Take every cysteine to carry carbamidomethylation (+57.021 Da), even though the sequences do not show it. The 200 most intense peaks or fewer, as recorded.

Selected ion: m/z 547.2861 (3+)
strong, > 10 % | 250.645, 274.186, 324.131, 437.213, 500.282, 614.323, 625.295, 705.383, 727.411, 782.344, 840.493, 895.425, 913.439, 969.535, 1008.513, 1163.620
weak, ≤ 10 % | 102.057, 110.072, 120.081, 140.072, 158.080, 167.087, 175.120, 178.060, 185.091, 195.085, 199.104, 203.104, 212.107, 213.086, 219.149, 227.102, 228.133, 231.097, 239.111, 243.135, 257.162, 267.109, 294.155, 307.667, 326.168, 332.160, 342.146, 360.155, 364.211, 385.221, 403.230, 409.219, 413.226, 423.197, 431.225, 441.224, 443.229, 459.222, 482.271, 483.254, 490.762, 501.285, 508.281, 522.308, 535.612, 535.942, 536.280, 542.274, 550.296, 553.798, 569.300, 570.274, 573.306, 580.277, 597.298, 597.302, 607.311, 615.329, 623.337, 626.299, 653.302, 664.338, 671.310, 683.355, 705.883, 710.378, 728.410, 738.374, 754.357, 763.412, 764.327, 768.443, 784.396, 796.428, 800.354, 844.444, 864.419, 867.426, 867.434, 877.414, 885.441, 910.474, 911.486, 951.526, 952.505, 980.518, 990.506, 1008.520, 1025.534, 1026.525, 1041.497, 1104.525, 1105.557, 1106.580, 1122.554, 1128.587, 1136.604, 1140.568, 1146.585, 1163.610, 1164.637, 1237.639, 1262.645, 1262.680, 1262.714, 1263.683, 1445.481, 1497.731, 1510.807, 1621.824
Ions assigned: 110.072 is imm H, 120.081 is imm F, 175.120 is y1, 203.104 is a2, 213.086 is b2-H2O, 227.102 is PE internal, 228.133 is IN internal, 231.097 is b2, 243.135 is EL internal, 250.645 is y4++, 257.162 is y2-NH3, 267.109 is HE internal, 274.186 is y2, 294.155 is VGH internal, 307.667 is y5++, 324.131 is GHE internal, 360.155 is b3-H2O, 364.211 is y6++, 385.221 is y3-H2O, 403.230 is y3, 423.197 is VGHE internal, 437.213 is GHEL internal, 441.224 is FVGH internal, 459.222 is b4-H2O, 482.271 is y4-H2O, 483.254 is y4-NH3, 500.282 is y4, 501.285 is y4 isotope, 553.798 is y9++, 573.306 is y10-H2O++, 597.298 is y5-NH3, 614.323 is y5, 615.329 is y5 isotope, 623.337 is y11-NH3++, 653.302 is b6-H2O, 671.310 is b6, 705.383 is y12++, 705.883 is y12++ isotope, 710.378 is y6-NH3, 727.411 is y6, 728.410 is y6 isotope, 782.344 is b7-H2O, 800.354 is b7, 840.493 is y7, 885.441 is a8, 895.425 is b8-H2O, 913.439 is b8, 951.526 is y8-H2O, 952.505 is y8-NH3, 969.535 is y8, 1008.513 is b9-H2O, 1026.525 is b9, 1106.580 is y9, 1122.554 is b10-H2O, 1140.568 is b10, 1146.585 is y10-NH3, 1163.620 is y10, 1237.639 is b11, 1262.680 is y11, 1263.683 is y11 isotope, 1510.807 is y13
Candidate sequences: {"ETFVGHELINPEVR": "high"}
Modifications: none
Molecular formula: C73H114N20O23
Intensity explained: 77%
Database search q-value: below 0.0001
From protein: Actin-like protein 7A (ACTL7A, A0A8D1FNL3)
Taxon: Sus scrofa
Neutral mass: 1638.836 Da

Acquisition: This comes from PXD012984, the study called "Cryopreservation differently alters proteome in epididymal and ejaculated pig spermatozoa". The sample derives from Sus scrofa domesticus. Conditions of this sample: material: spermatozoa. Cleavage enzyme: trypsin. Acquisition instrument: TripleTOF 5600.